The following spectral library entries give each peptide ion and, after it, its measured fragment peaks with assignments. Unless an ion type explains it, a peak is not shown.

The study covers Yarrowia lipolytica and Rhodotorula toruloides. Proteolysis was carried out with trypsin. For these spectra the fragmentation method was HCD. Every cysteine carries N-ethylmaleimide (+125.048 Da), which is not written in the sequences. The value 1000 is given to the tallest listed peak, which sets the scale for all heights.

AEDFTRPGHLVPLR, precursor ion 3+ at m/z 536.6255
110.071/14 [Imm-H]
155.081/52 [internal PG]
173.092/210 [a2]
175.118/32 [y1]
201.087/140 [b2]
245.077/13 [internal ED]
316.114/59 [b3]
367.737/15 [y6^2]
368.230/21 [y3-NH3]
385.256/101 [y3]
431.591/22 [y11^3]
444.774/22 [y8^2]
469.933/40 [y12^3]
484.324/76 [y4]
506.236/76 [b9^2]
512.948/55 [y13^3]
520.251/11 [internal DFTR]
522.825/33 [y9^2]
530.623/34 [precursor-H2O^3]
562.778/49 [b10^2]
573.349/154 [y10^2]
597.408/72 [y5]
612.312/22 [b11^2]
646.882/273 [y11^2]
695.390/16 [y12-H2O^2]
695.885/34 [y12-NH3^2]
704.395/1000 [y12^2]
720.329/16 [b6]
759.911/52 [y13-H2O^2]
768.917/142 [y13^2]
874.404/17 [b8]
888.539/34 [y8]
1011.461/28 [b9]
Certainty: almost certain

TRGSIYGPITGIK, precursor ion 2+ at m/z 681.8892
129.101/561 [y1-H2O]
130.085/534 [y1-NH3]
136.075/272 [Imm-Y]
147.111/910 [y1]
260.195/578 [y2]
317.220/259 [y3]
418.264/485 [y4]
672.874/389 [precursor-H2O^2]
678.356/284 [b6]
735.376/541 [b7]
848.488/258 [y8]
945.515/433 [b9]
1046.575/278 [b10]
1103.563/1000 [b11]
1105.614/246 [y11]
1216.668/557 [b12]
Certainty: almost certain